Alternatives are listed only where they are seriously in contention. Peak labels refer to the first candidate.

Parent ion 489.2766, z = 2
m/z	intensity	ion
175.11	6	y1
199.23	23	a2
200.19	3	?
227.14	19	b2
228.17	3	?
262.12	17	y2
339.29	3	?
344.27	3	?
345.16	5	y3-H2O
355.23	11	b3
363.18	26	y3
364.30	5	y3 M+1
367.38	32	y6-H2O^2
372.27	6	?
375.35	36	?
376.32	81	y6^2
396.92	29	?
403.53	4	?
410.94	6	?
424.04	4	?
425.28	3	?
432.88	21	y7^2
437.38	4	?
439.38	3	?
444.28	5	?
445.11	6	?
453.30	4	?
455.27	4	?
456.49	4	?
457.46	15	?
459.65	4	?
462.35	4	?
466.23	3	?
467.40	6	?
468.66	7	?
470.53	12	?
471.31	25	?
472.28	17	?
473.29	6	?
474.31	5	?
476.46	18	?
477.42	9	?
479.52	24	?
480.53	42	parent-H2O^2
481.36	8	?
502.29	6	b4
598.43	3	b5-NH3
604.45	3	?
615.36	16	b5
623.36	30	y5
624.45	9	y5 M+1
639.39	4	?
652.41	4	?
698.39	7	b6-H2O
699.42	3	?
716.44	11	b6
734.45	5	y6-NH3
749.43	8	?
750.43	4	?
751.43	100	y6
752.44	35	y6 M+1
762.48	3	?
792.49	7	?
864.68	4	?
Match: IIQM[+15.9949]ITSR (confidence 0.99)
Modifications: oxidation on M4
Precursor mass error: +1.1 ppm
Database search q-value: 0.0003
Observed mass: 976.539 Da

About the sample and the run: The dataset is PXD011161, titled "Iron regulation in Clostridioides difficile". The sample was obtained from Clostridioides difficile 050-P50-2011. Sample conditions: material: cells (cytoplasmic proteome); genotype: wild type; treatment: high iron; dose: 15 µM iron; time: exponential growth phase; medium: Clostridium difficile minimal medium (CDMM). Digest: trypsin. MS2 spectra: CID, acquired on LTQ Orbitrap Elite. MS2 resolution: low (0.5 m/z tolerance).